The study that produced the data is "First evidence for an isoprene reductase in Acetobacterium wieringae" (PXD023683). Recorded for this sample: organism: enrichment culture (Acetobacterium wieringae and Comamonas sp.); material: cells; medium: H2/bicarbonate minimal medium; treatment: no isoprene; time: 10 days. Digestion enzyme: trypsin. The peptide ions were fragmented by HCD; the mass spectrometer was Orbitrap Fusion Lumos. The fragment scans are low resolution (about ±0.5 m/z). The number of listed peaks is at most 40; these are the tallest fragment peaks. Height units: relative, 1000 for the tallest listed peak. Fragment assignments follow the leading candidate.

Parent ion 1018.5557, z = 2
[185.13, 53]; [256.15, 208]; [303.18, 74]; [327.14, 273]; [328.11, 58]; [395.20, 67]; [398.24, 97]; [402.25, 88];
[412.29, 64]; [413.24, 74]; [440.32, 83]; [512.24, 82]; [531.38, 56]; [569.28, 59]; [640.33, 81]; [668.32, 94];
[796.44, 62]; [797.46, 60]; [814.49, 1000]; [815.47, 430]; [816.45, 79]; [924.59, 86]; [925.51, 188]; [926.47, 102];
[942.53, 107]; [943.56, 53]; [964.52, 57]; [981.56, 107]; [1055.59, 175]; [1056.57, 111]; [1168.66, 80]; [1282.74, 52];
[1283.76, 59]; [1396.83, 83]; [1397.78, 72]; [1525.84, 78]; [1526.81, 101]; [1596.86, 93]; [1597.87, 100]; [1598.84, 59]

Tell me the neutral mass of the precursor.
With 1.00728 as the proton mass, (m/z − 1.00728) × 2 = 2035.097 Da.

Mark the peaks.
- 303.18: y_3 +GVK
- 402.25: y_4 +V
- 531.38: y_5 +E
- 814.49: y_8 +PGE
- 942.53: y_9 +Q
- 1055.59: y_10 +L
- 1168.66: y_11 +L
- 1282.74: y_12 +N
- 1396.83: y_13 +N
- 1525.84: y_14 +E
- 1596.86: y_15 +A
- 185.13: b_2 +AI
- 256.15: b_3 +A
- 327.14: b_4 +A
- 440.32: b_5 +L
- 640.33: b_7 +AE
- 981.56: b_10 +NNL
- 796.44: y_8-H2O
- 924.59: y_9-H2O
- 925.51: y_9-NH3
- 964.52: b_10-NH3
- 412.29: a_5
- 815.47: y_8+i
- 926.47: y_9-NH3+i
- 943.56: y_9+i
- 1056.57: y_10+i
- 1397.78: y_13+i
- 1597.87: y_15+i

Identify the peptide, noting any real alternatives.
* AIAALAENNLLQPGEEVGVK (prob. 0.99)

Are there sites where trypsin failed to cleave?
There are none.